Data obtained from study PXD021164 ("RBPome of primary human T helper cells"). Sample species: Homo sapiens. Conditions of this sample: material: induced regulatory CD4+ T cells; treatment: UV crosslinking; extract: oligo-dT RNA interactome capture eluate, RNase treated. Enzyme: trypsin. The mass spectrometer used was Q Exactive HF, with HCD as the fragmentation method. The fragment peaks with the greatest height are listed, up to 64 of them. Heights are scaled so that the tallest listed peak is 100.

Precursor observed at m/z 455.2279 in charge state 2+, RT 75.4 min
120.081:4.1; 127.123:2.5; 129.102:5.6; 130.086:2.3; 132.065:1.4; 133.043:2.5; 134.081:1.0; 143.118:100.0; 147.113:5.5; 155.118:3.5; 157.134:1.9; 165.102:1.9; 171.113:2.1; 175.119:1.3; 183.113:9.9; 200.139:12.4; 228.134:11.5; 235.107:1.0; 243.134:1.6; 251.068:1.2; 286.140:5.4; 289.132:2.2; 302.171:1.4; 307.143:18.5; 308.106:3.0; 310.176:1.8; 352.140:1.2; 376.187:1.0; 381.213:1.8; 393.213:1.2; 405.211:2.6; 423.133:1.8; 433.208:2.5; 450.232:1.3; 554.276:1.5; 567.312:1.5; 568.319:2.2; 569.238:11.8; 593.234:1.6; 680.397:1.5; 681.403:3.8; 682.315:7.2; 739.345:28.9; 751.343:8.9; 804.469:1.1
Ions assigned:
ion	m/z
y1+	147.113
y2+	307.143
y4+	569.238
y6+	739.345
b1+	171.113
b2+	228.134
y1-H2O+	129.102
y1-NH3+	130.086
y2-H2O+	289.132
a1+	143.118
a2+	200.139
GLD internal	286.140
FC(cam) internal	308.106
LDF internal	376.187
DFC(cam) internal	423.133
GLDF internal	433.208
imm. F	120.081
imm. C(cam)	133.043
Rank 1: (cam)-IGLDFC(cam)K, 0.85; or something else, 0.15
Calculated mass: 908.4426 Da | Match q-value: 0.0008